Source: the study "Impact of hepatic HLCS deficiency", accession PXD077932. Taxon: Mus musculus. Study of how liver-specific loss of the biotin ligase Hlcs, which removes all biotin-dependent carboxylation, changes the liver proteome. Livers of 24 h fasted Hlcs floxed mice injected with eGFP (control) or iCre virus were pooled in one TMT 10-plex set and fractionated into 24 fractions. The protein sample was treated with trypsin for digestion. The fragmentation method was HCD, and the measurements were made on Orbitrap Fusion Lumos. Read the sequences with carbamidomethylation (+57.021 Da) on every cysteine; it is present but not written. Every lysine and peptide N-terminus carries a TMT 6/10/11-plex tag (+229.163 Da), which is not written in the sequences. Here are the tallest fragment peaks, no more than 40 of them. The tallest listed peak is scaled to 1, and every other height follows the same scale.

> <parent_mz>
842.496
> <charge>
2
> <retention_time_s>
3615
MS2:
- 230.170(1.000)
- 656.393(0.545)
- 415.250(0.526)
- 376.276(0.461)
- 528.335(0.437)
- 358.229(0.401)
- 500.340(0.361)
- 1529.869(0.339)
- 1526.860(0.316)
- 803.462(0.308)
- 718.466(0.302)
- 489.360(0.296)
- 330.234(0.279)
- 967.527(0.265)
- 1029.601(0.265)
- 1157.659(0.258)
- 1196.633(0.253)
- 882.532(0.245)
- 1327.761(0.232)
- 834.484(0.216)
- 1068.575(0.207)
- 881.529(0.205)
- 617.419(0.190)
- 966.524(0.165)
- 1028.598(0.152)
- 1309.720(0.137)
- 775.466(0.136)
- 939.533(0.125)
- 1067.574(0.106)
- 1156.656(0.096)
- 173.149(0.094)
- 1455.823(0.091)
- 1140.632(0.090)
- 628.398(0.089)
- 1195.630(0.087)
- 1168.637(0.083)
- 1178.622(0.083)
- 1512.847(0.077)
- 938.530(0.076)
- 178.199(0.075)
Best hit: QGIQFYTQLK (prob. 99%)
PTMs: only the fixed ones; Elemental formula: C73[13C]8H128N16[15N]2O20; Intensity explained: 64%; Backbone bonds with an ion: 9 of 9; Protein match: Methylmalonate-semialdehyde/malonate-semialdehyde dehydrogenase [acylating], mitochondrial (Aldh6a1, Q9EQ20); Position in protein: 501-510; Measured neutral mass: 1682.977 Da; Order not shown by the fragments: none
Ion assignments:
- 376.276: y1
- 489.360: y2
- 617.419: y3
- 718.466: y4
- 881.529: y5
- 1028.598: y6
- 1156.656: y7
- 358.229: b1
- 415.250: b2
- 528.335: b3
- 656.393: b4
- 803.462: b5
- 966.524: b6
- 1067.574: b7
- 1195.630: b8
- 330.234: a1
- 500.340: a3
- 628.398: a4
- 775.466: a5
- 938.530: a6
- 230.170: cleaved tag